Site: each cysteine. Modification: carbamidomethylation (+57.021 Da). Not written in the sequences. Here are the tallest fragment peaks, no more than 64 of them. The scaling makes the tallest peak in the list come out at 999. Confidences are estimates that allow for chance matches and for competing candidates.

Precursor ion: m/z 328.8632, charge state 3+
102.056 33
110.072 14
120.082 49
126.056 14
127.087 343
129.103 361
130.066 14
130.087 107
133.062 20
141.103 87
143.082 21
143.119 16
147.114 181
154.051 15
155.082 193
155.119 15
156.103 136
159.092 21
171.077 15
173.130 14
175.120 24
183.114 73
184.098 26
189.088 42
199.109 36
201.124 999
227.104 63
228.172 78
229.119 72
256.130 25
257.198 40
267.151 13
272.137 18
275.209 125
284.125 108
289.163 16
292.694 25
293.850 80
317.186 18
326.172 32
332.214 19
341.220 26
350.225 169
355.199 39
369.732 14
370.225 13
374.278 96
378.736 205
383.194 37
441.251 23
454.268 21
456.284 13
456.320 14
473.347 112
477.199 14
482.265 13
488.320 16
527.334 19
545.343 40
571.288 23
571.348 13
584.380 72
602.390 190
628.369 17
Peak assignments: 147.114 [y1], 275.209 [y2], 374.278 [y3], 473.347 [y4], 602.390 [y5], 350.225 [y6 2+], 378.736 [y7 2+], 229.119 [b2], 383.194 [b4], 129.103 [y1-H2O], 130.087 [y1-NH3], 257.198 [y2-H2O], 456.320 [y4-NH3], 584.380 [y5-H2O], 292.694 [y5-H2O 2+], 341.220 [y6-H2O 2+], 369.732 [y7-H2O 2+], 370.225 [y7-NH3 2+], 201.124 [a2], 355.199 [a4], 127.087 [int(GP-CO)], 155.082 [int(GP)], 199.109 [int(PE-CO)], 227.104 [int(PE)], 228.172 [int(VK)], 284.125 [int(GPE)], 326.172 [int(PEV)], 456.284 [int(EVVK)], 102.056 [E immonium]
ID: DIGPEVVKK
ID confidence: 0.99
Close rivals: none close
Share of listed intensity explained: 79% | Bond coverage: 7 of 8 | Species: Homo sapiens | Precursor neutral mass: 983.568 Da | Stretches of unproven order: D1-I2

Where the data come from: The sample was obtained from Homo sapiens. Sample conditions: material: saliva; clinical group: healthy. The digesting enzyme was trypsin. Ions fragmented via HCD.